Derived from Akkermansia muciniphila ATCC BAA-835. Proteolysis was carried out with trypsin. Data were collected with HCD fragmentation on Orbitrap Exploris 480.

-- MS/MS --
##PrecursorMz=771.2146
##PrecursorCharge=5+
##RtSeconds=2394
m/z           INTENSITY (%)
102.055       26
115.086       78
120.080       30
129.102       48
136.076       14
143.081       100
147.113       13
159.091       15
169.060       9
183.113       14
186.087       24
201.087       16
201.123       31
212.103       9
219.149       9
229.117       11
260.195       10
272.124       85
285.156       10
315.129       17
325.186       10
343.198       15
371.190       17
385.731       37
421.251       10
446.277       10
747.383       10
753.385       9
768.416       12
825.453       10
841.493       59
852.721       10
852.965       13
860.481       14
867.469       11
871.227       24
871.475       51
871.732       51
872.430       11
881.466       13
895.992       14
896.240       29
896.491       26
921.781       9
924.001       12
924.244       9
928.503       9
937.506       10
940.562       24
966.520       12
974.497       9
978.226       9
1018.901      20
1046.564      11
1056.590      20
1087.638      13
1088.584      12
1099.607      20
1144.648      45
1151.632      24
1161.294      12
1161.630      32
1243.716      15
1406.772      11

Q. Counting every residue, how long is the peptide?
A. It has 35 residues.

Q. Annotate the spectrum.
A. 147.113 is y1, 260.195 is y2, 446.277 is y3, 385.731 is y6 2+, 841.493 is y7, 421.251 is y7 2+, 940.562 is y8, 1087.638 is y9, 1144.648 is y10, 1243.716 is y11, 1406.772 is y12, 1046.564 is y18 2+, 1151.632 is y20 2+, 1056.590 is y28 3+, 1099.607 is y29 3+, 1161.294 is y31 3+, 143.081 is b2, 272.124 is b3, 371.190 is b4, 129.102 is y1-H2O, 115.086 is a2, 343.198 is a4, 183.113 is int. LS-H2O, 186.087 is int. GQ, 201.087 is int. AE, 201.123 is int. LS, 212.103 is int. PN, 229.117 is int. EV, 285.156 is int. VGQ, 315.129 is int. GQE, 325.186 is int. PNL, 102.055 is imm(E), 120.080 is imm(F), 136.076 is imm(Y), 159.091 is imm(W), 1161.630 is y31 3+ isotope

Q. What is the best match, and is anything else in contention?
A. AAEVGQELSASHELKPIAQETQKYVGFVAPNLWIK (almost certain, 99%)

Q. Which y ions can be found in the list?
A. y1, y2, y3, y6, y7, y8, y9, y10, y11, y12, y18, y20, y28, y29 and y31.

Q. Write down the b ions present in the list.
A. b2, b3 and b4.

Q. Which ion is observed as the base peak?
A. For m/z 143.081, the assignment is b2: the first 2 residues (AA), charge 1+.